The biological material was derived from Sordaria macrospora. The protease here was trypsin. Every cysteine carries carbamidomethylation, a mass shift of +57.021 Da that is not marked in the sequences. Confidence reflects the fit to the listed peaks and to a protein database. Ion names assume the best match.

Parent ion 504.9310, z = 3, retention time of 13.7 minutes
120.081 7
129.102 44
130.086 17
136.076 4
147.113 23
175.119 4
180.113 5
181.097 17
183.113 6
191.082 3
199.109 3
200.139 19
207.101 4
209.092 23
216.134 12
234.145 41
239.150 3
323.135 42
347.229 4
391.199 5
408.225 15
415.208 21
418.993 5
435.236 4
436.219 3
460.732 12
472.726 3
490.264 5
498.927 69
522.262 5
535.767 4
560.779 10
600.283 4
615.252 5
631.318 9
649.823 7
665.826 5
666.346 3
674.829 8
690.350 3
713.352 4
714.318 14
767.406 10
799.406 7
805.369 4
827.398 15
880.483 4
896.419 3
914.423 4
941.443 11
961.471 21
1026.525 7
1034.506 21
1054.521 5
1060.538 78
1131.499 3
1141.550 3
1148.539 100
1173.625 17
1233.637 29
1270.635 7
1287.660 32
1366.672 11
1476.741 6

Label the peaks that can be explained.
y1: 147.113
y2: 234.145
y3: 347.229
y7: 805.369
y8: 961.471
y9: 1060.538
y10: 1173.625
y11: 1287.660
b12: 1366.672
y1-18: 129.102
y1-17: 130.086
y2-18: 216.134
y8-17(2+): 472.726
y9-17(2+): 522.262
y11-17: 1270.635
b2-17: 209.092
b3-17: 323.135
b4-18: 435.236
b4-17: 436.219
b8-18(2+): 460.732
b9-18: 1034.506
b10-18: 1148.539
b11-18(2+): 631.318
b12-18(2+): 674.829
parent-18(3+): 498.927

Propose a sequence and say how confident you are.
QPNIVRDDNNISK
Assignment confidence: 99%